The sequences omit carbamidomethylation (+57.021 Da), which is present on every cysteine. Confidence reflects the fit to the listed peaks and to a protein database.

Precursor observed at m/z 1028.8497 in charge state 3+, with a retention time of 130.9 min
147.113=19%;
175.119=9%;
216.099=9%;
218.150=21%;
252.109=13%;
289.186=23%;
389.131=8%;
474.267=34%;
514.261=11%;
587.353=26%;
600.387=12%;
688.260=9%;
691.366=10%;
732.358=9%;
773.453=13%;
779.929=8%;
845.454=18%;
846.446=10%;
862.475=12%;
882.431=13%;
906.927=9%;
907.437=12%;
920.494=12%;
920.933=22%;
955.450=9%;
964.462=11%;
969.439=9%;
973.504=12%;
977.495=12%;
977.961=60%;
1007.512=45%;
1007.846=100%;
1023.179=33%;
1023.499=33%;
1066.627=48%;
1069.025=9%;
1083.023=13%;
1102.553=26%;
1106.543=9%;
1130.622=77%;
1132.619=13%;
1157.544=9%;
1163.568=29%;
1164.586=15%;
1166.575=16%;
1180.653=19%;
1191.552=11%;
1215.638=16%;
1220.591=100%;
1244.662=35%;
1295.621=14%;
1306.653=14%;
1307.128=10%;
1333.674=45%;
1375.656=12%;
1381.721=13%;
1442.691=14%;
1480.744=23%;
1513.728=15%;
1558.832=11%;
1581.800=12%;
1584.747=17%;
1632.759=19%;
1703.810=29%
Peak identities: 147.113 [y1] | 218.150 [y2] | 289.186 [y3] | 474.267 [y5] | 587.353 [y6] | 773.453 [y8] | 920.494 [y9] | 1130.622 [y11] | 1244.662 [y12] | 1381.721 [y13] | 691.366 [y13^2] | 1581.800 [y15] | 514.261 [b4] | 732.358 [b6] | 845.454 [b7] | 973.504 [b9] | 1102.553 [b10] | 1215.638 [b11] | 1375.656 [b12] | 1632.759 [b14] | 1703.810 [b15] | 920.933 [b16^2] | 977.961 [b17^2] | 1083.023 [b19^2] | 1066.627 [y11-CH4SO] | 969.439 [b17-NH3^2] | 1191.552 [b21-NH3^2] | 1007.512 [precursor-CH4SO^3] | 1023.179 [precursor-NH3^3] | 252.109 [internal HN] | 1007.846 [precursor-CH4SO^3+i]
First choice: ERVEAFLGAELCQEAHNPIM[+15.9949]SVLGQAAK
Chance of being right: 98%
Calculated monoisotopic mass: 3083.5168 Da; Error: +3.4 ppm; Intensity explained: 59%; Bond coverage: 19 of 27; Protein match: Glutathione S-transferase theta-2 (Gstt2, P30713); Organism: Rattus norvegicus; Order taken from the database: E1-E4, A5-F6, G8-A9, P18-I19, S21-V22, G24-Q25

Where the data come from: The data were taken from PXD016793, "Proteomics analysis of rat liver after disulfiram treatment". Derived from Rattus norvegicus. The sample: strain: Sprague-Dawley; material: liver; treatment: none (standard diet alone); dose: 0 mg/kg body weight; medium: standard diet; time: 12 weeks. Digestion protease: trypsin. Recorded with HCD fragmentation (instrument: Q Exactive).